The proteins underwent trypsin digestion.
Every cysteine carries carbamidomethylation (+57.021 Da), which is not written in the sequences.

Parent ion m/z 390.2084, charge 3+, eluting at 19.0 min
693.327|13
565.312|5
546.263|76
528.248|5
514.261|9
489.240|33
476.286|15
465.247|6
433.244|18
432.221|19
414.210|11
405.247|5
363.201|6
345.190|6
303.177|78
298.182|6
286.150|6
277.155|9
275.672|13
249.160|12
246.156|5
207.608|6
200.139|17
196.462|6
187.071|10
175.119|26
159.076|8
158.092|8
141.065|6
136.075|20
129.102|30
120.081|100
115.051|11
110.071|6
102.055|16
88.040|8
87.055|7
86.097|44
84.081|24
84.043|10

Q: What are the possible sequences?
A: AKYLFGGEGAR
Conf.: very high

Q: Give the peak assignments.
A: 84.043 = imm. E-H2O, 84.081 = imm. K-NH3, 86.097 = imm. L/I, 87.055 = internal GG-CO, 102.055 = imm. E, 115.051 = internal GG, 120.081 = imm. F, 136.075 = imm. Y, 158.092 = y1-NH3+, 159.076 = internal GE-CO, 175.119 = y1+, 187.071 = internal GE, 200.139 = b2+, 207.608 = y4-H2O++, 246.156 = y2+, 249.160 = internal YL-CO, 277.155 = internal YL, 286.150 = y3-NH3+, 303.177 = y3+, 345.190 = b3-H2O+, 363.201 = b3+, 405.247 = internal KYL, 414.210 = y4-H2O+, 432.221 = y4+, 476.286 = b4+, 489.240 = y5+, 528.248 = y6-H2O+, 546.263 = y6+, 693.327 = y7+

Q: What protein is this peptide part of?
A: Phenol 2-monooxygenase (SMACR_06784, A0A8S8ZNQ0), residues 174 to 184.